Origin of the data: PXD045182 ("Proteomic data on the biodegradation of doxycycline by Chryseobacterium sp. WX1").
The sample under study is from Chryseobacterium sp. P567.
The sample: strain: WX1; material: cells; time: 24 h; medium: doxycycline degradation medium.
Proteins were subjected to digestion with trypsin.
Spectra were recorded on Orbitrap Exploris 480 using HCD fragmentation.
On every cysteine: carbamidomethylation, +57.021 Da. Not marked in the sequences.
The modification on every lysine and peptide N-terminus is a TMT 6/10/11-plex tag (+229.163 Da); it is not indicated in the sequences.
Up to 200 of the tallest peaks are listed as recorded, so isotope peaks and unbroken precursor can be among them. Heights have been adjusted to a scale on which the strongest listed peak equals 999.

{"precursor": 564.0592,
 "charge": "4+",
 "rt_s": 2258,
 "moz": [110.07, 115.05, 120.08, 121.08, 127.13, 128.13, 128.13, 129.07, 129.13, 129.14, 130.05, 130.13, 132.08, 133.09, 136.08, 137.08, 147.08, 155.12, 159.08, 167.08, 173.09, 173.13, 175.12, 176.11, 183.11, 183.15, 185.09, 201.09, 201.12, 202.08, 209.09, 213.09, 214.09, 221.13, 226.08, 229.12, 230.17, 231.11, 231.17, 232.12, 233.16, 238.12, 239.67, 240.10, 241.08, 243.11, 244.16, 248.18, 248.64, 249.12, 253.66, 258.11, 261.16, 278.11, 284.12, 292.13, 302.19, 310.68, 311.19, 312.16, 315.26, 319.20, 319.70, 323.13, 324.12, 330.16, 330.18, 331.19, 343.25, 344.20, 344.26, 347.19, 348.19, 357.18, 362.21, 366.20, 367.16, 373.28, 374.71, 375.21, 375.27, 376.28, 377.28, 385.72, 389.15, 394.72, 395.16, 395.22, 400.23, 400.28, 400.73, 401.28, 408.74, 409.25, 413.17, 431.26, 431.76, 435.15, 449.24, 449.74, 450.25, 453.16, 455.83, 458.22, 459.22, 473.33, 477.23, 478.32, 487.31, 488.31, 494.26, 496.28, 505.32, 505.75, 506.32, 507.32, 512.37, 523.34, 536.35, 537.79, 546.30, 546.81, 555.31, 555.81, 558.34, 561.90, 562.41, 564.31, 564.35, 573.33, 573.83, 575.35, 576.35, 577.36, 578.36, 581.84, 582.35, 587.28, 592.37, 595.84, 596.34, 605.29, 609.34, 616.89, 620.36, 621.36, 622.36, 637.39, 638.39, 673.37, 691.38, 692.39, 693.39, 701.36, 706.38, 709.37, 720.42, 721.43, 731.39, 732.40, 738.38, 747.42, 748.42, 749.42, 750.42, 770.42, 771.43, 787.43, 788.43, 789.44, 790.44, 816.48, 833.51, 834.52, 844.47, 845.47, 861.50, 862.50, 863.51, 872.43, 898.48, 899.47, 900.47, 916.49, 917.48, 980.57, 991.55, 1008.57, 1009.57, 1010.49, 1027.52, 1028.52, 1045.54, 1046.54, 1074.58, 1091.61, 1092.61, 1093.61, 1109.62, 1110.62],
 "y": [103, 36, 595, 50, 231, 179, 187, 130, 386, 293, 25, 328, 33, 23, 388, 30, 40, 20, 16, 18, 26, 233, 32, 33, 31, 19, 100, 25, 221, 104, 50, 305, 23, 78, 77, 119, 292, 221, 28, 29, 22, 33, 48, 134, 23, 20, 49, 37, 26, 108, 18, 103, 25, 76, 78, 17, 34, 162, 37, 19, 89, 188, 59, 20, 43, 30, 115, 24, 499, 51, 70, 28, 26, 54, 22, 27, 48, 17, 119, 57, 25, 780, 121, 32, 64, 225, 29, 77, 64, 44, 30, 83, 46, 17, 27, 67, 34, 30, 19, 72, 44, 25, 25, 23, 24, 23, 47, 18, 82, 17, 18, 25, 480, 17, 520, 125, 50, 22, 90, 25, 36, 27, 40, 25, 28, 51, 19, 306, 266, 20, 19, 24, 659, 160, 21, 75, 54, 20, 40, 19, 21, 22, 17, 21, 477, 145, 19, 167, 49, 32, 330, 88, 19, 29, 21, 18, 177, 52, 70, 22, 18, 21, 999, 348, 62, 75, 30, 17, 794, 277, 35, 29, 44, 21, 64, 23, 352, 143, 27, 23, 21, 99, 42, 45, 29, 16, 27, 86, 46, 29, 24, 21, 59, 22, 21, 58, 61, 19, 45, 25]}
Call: IYNQLFTVEQPDAEK (secure, 99%)
PTMs: only the fixed ones | Theoretical neutral mass: 2252.2094 Da | Backbone bonds with an ion: 14 of 14 | Neutral mass: 2252.208 Da
Marked peaks:
imm F	120.08
imm F iso1	121.08
reporter	127.13
reporter	128.13
reporter	128.13
reporter	129.13
reporter	129.14
reporter	130.13
imm Y	136.08
imm Y iso1	137.08
AE-CO internal	173.09
TV-CO internal	173.13
TV-H2O internal	183.11
PD-CO internal	185.09
AE internal	201.09
TV internal	201.12
PD internal	213.09
PD internal iso1	214.09
FT-CO internal	221.13
VE internal	229.12
whole tag	230.17
FT-H2O internal	231.11
whole tag iso1	231.17
FT-H2O internal iso1	232.12
LF-CO internal	233.16
EQ-H2O internal	240.10
NQ internal	243.11
y2-H2O++	244.16
FT internal	249.12
EQ internal	258.11
LF internal	261.16
YN internal	278.11
PDA internal	284.12
a1	315.26
b1	343.25
LFT-H2O internal	344.20
b1 iso1	344.26
FTV internal	348.19
VEQ internal	357.18
LFT internal	362.21
y1	376.28
y1 iso1	377.28
y5-H2O++	385.72
y5++	394.72
y5++ iso1	395.22
PDAE internal	413.17
y6-H2O++	449.74
y6-H2O++ iso1	450.25
TVEQ internal	458.22
FTVE internal	477.23
a2	478.32
y2-H2O	487.31
y2-H2O iso1	488.31
y2	505.32
b2	506.32
b2 iso1	507.32
y3-H2O	558.34
y3	576.35
y3 iso1	577.36
y3 iso2	578.36
a3	592.37
b3	620.36
b3 iso1	621.36
b3 iso2	622.36
y4-H2O	673.37
y4	691.38
y4 iso1	692.39
y4 iso2	693.39
a4	720.42
a4 iso1	721.43
b4-NH3	731.39
b4-NH3 iso1	732.40
b4	748.42
b4 iso1	749.42
b4 iso2	750.42
y5-H2O	770.42
y5-H2O iso1	771.43
y5	788.43
y5 iso1	789.44
y5 iso2	790.44
a5	833.51
a5 iso1	834.52
b5-NH3	844.47
b5-NH3 iso1	845.47
b5	861.50
b5 iso1	862.50
b5 iso2	863.51
y6-H2O	898.48
y6-NH3	899.47
y6-NH3 iso1	900.47
y6	916.49
a6	980.57
b6-NH3	991.55
b6	1008.57
b6 iso1	1009.57
y7-H2O	1027.52
y7-H2O iso1	1028.52
y7	1045.54
y7 iso1	1046.54
b7-H2O	1091.61
b7-H2O iso1	1092.61
b7-H2O iso2	1093.61
b7	1109.62
b7 iso1	1110.62